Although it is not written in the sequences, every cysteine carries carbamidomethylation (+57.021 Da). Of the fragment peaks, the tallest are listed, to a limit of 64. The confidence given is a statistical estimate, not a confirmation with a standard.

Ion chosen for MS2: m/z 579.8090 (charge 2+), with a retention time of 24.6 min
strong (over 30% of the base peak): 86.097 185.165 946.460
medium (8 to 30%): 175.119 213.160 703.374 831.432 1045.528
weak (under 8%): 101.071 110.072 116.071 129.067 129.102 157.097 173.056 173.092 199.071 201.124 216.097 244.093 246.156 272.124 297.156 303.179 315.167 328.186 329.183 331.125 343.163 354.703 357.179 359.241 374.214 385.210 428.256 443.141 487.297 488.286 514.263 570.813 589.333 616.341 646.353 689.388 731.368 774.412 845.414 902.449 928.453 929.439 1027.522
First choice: LVTNDEIAQR (confidence 0.99)
Modified residues: none
Formula: C48H83N15O18
Mass error: -0.5 ppm
Matched intensity: 72%
Cleavages seen: 9 of 9
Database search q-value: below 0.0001
Protein match: 3-oxoacyl-[acyl-carrier-protein] synthase III acetylCoA ACP transacylase (fabH, Q0RE13)
Protein positions: 12-21
Species: Frankia alni
Fragment annotation: {"y1": 175.12, "y2": 303.18, "y3": 374.21, "y4": 487.30, "y5": 616.34, "y6": 731.37, "y7": 845.41, "y8": 946.46, "y9": 1045.53, "b2": 213.16, "y6-H2O^2+": 357.18, "y8-H2O": 928.45, "y8-NH3": 929.44, "y9-H2O": 1027.52, "y9-H2O^2+": 514.26, "a2": 185.17, "int VT": 201.12, "int TN": 216.10, "int VTN-H2O": 297.16, "int VTN": 315.17, "int TND": 331.13, "imm(L/I)": 86.10, "imm(Q)": 101.07}

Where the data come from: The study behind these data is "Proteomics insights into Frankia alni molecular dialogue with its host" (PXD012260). This sample is of Frankia alni ACN14a origin. Proteins were proteolysed with trypsin. Instrument used: Q Exactive.